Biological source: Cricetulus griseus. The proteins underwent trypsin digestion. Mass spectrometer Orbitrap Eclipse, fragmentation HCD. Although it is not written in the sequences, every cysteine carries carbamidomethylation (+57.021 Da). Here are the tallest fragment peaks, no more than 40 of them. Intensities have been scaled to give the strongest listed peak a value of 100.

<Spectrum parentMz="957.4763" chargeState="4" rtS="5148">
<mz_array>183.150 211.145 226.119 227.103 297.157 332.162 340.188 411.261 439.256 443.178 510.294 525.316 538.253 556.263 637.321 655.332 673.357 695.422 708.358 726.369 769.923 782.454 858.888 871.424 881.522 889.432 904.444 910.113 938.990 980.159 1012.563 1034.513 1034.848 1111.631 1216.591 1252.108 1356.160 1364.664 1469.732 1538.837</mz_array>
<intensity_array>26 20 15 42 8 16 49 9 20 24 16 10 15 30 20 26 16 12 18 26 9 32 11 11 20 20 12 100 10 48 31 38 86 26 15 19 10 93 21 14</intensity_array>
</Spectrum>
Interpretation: DTPELVAYPLPQASSSYMHGGSPSGSVVMVSGLHQLK
Match probability: 90%
Calculated mass: 3825.8706 Da; Explained intensity: 97%
Fragment matches: int(PL-CO) 183.150, int(PL) 211.145, int(PQ) 226.119, int(PE) 227.103, int(PQA) 297.157, int(AYP) 332.162, int(PEL) 340.188, int(PELV) 439.256, b4 443.178, int(PELVA) 510.294, y4 525.316, b5-H2O 538.253, b5 556.263, b6-H2O 637.321, b6 655.332, int(PELVAY) 673.357, y6 695.422, b7-H2O 708.358, b7 726.369, y15++ 769.923, y7 782.454, b8-H2O 871.424, y8 881.522, b8 889.432, y27+++ 910.113, y19++ 938.990, y29+++ 980.159, y9 1012.563, y30+++ 1034.513, y30+++ iso1 1034.848, y10 1111.631, y24++ 1216.591, y25++ 1252.108, y27-NH3++ 1356.160, y27++ 1364.664, y29++ 1469.732, y15 1538.837